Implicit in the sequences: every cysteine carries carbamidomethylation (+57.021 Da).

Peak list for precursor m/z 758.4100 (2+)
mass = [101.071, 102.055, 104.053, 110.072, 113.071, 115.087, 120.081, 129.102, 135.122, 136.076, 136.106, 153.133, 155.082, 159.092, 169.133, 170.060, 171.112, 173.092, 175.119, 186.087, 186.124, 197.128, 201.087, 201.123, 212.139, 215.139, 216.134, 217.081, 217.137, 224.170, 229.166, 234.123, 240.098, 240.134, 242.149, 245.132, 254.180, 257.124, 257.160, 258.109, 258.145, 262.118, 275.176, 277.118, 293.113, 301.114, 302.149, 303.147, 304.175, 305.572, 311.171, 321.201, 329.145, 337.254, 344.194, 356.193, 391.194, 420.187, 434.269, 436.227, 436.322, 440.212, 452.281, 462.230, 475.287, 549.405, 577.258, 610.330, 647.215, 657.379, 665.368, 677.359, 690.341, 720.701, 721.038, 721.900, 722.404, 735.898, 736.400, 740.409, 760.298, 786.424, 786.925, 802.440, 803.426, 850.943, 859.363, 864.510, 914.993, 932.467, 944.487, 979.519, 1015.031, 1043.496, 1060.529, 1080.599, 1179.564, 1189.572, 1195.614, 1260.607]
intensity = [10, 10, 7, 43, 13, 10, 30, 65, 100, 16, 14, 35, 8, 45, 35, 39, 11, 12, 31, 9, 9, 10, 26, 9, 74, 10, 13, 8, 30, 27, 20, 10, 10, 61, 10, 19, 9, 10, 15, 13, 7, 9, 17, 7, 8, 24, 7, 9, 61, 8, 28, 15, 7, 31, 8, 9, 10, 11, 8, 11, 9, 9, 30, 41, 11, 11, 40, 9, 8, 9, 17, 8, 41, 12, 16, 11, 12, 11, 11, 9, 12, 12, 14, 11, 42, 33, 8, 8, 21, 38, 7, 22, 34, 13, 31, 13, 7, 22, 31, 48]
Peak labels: y1 = 153.133, y2 = 224.170, y3 = 337.254, y4 = 436.322, y5 = 549.405, y8 = 864.510, y11 = 1195.614, y12++ = 665.368, b2 = 321.201, b3 = 436.227, b10 = 1179.564, y1-H2O = 135.122, y1-NH3 = 136.106, b2-NH3 = 304.175, E immonium = 102.055, W immonium = 159.092
Proposed sequence: WK[+6.0201]DTDEADLVLAK[+6.0201] [0.99]
Monoisotopic mass: 1514.8019 Da
Error: +2.3 ppm
Matched intensity: 22%
Bonds covered: 9 of 12
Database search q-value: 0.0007
From protein: Chromobox protein homolog 5 (Cbx5, Q61686)
Location: 142-154
Species: Mus musculus

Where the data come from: In terms of species, the sample is from Mus musculus. Experimental condition: treatment: pulsed SILAC heavy lysine diet. The peptides come from proteins digested with trypsin. Fragmented using HCD.